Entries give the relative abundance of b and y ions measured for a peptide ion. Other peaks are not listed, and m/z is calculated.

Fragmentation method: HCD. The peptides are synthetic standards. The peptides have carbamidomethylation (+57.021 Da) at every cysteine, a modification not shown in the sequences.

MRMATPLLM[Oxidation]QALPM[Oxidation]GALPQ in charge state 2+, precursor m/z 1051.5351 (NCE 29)
147.08	10 y1
244.13	100 y2
357.21	9 y3
490.23	3 b4
591.27	11 b5
630.82	5 b11++
687.36	2 b12++
729.36	21 y7
801.41	4 b7
809.40	2 b14++
837.91	3 b15++
842.44	2 y8
873.43	10 b16++
914.50	5 b8
929.97	5 b17++
1061.53	3 b9
1189.59	3 b10
1260.63	6 b11
1373.71	46 b12
1511.80	2 y14
1617.80	2 b14
1745.86	5 b16
1858.94	23 b17

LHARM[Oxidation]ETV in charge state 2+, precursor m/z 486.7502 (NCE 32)
110.07	23 imm(H)
118.09	9 y1
219.13	9 y2
251.15	74 b2
313.17	3 b5++
322.19	4 b3
377.69	17 b6++
428.21	16 b7++
430.21	100 y7++
651.31	12 y5
722.35	89 y6
754.37	7 b6
855.41	3 b7
859.41	10 y7

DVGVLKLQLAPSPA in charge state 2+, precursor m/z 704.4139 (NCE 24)
187.11	100 y2
215.10	4 b2
272.12	9 b3
274.14	6 y3
371.19	86 y4
442.23	23 y5
483.80	2 b9++
484.28	6 b5
519.32	6 y10++
555.31	4 y6
567.85	2 b11++
597.37	3 y12++
611.36	3 b12++
612.37	1 b6
683.37	2 y7
725.46	4 b7
796.46	3 y8
853.51	7 b8
924.55	7 y9
966.60	19 b9
1037.64	70 y10
1193.73	4 y12
1221.72	24 b12

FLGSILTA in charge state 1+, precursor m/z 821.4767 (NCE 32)
191.10	19 y2
261.16	100 b2
304.19	11 y3
318.18	49 b3
405.21	98 b4
518.30	41 b5
631.38	8 b6
732.43	5 b7